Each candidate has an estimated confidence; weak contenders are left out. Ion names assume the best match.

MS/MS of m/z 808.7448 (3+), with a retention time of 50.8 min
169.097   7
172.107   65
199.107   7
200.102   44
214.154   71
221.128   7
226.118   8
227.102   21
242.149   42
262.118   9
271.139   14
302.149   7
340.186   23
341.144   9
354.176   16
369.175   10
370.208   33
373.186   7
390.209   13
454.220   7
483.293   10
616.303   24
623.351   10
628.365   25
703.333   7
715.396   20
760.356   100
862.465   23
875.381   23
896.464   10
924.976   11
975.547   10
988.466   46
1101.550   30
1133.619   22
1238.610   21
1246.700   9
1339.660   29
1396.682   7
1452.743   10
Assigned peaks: 390.209: y(3) +NTR, 616.303: y(5) +PE, 703.333: y(6) +S, 760.356: y(7) +G, 875.381: y(8) +D, 988.466: y(9) +L, 1101.550: y(10) +I, 1238.610: y(11) +H, 1339.660: y(12) +T, 1452.743: y(13) +I, 896.464: y(16)^2+ +PEL, 200.102: b(2) +(+57.02)-AA, 271.139: b(3) +A, 373.186: y(3)-NH3, 354.176: b(4)-H2O, 172.107: a(2), 199.107: internal PE-CO, 227.102: internal PE, 262.118: internal FN, 340.186: internal PEL, 341.144: internal NPE
Best match: (+57.02)-AAATFNPELITHILDGSPENTR, moderate
Observed mass: 2423.213 Da

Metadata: enzyme=trypsin. Fragmentation by HCD.